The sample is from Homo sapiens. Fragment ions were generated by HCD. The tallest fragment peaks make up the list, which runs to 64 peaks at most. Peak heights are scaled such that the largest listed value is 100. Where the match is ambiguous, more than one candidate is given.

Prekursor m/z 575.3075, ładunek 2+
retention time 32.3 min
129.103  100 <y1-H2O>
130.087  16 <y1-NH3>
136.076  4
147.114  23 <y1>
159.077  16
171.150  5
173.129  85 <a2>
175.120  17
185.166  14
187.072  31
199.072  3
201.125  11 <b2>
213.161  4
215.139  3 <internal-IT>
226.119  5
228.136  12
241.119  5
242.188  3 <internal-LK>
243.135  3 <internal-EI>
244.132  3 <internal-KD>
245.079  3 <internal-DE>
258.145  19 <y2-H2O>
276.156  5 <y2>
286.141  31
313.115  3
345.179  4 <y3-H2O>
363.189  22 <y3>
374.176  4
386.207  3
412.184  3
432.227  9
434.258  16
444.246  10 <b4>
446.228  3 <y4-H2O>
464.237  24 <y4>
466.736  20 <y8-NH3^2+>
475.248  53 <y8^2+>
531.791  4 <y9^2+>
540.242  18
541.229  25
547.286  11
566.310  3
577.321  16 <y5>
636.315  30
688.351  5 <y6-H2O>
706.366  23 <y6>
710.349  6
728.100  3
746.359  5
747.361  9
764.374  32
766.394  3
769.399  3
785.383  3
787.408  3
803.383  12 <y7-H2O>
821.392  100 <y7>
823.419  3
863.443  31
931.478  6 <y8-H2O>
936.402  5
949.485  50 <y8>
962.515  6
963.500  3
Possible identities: {"SLKDEITSEK": "99%"}
Modifications: none | Molecular formula: C48H84N12O20 | Monoisotopic mass: 1148.5925 Da | Error: +6.9 ppm | Bonds covered: 9 of 9 | Protein: Intraflagellar transport protein 52 homolog (IFT52, Q9Y366) | Location: 40-49 | Taxon: Homo sapiens